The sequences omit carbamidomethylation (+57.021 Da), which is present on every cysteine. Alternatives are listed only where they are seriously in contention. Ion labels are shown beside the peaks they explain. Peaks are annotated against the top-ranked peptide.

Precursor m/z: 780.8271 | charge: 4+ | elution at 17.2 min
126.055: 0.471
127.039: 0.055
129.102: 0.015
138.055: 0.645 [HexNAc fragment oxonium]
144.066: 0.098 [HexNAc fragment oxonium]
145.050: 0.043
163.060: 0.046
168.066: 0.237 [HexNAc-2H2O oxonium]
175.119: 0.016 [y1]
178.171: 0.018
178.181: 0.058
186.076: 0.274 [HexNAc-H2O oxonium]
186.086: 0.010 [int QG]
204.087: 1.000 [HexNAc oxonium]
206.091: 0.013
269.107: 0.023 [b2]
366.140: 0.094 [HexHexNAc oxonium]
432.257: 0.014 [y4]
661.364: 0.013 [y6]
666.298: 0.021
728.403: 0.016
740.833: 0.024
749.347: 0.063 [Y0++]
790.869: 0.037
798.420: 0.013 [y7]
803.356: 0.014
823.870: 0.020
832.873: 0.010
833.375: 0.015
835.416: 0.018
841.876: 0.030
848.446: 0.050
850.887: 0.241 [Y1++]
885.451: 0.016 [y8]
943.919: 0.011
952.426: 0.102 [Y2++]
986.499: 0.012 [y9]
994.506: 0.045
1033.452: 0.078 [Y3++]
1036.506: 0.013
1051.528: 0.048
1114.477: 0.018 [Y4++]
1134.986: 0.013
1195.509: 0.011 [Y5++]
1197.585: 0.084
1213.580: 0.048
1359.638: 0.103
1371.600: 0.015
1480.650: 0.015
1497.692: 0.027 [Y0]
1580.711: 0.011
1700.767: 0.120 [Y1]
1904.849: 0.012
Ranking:
* HMN(+1622.58)ETSHTQGSLR (90%)
Chemical formula: C121H198N26O67S; Intensity explained: 69%; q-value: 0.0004; Measured neutral mass: 3119.279 Da

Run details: Conditions of this sample: organism: Mus musculus; material: brain; treatment: untreated; extract: MAX glycopeptide enrichment. For digestion, trypsin was used. Instrument = Orbitrap Fusion Lumos; fragmentation = HCD.